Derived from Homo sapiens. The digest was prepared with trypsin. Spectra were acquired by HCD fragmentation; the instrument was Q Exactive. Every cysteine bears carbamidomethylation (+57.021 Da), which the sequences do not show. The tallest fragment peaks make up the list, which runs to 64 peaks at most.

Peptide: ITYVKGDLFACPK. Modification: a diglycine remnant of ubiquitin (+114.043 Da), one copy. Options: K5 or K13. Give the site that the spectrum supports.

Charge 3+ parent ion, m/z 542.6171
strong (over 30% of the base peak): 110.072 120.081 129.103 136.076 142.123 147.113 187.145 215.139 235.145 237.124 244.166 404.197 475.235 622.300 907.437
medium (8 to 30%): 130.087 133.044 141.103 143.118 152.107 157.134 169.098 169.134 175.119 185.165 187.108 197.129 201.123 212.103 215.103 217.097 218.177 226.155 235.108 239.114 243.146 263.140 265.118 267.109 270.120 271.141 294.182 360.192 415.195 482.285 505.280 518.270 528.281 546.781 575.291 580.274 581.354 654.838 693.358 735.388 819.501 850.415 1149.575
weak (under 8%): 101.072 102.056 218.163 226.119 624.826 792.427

With the modification on K5 there is a fit to y_2 at 244.166, y_4 at 475.235 and y_8 at 907.437; with it on K13 there is not. The site is K5: ITYVK(gg)GDLFACPK.

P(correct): 99%
Peak annotations:
imm F 120.081
y_1-18 129.103
y_1-17 130.087
imm C(cam) 133.044
imm Y 136.076
y_1 147.113
a_2 187.145
b_2-18 197.129
b_2 215.139
y_2-18 226.155
int YV-28 235.145
int TY-28 237.124
y_2 244.166
int YV 263.140
int TY 265.118
b_3-18 360.192
y_3 404.197
int K(gg)GD 415.195
y_4 475.235
int YVK(gg) 505.280
int K(gg)GDL 528.281
y_9^2+ 575.291
y_5 622.300
y_10^2+ 624.826
y_6 735.388
y_7 850.415
y_8 907.437
y_9 1149.575
Another precursor seems to contribute: HELAEIVFK, charge 2, m/z 543.30; its peaks: b_2 267.109, y_2 294.182, b_5 580.274, b_6 693.358, b_7 792.427, y_7 819.501